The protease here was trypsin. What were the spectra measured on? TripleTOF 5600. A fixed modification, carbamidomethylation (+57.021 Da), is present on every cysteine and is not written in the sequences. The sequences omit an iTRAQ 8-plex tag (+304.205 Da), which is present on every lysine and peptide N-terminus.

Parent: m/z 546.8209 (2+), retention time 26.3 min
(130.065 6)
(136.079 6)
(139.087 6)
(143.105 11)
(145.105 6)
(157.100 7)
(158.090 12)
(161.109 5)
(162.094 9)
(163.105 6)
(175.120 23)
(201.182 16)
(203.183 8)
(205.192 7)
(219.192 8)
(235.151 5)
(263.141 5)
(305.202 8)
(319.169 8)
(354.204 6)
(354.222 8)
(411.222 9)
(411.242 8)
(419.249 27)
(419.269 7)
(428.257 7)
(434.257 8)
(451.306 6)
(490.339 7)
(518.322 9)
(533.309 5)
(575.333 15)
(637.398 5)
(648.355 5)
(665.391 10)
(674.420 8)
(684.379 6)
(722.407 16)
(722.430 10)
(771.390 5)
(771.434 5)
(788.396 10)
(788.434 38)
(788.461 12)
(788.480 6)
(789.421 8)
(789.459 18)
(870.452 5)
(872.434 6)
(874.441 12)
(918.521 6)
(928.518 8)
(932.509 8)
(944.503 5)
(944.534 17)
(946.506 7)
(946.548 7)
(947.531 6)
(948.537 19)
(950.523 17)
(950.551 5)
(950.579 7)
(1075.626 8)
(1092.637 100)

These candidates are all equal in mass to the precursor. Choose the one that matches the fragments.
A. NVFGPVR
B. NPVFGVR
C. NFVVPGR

Candidate A. A count of matched b and y ions gives 8 for A, 3 for B and 5 for C.

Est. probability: 0.99
Peak identities:
| m/z | ion |
|---|---|
| 1092.637 | precursor |
| 419.249 | b1 |
| 175.120 | y1 |
| 722.407 | b4 |
| 575.333 | y5 |
| 158.090 | y1-NH3 |
| 665.391 | b3 |
| 518.322 | b2 |
| 411.242 | y4-NH3 |
| 428.257 | y4 |
| 354.204 | y3-NH3 |
| 918.521 | b6 |
| 637.398 | a3 |
| 648.355 | b3-NH3 |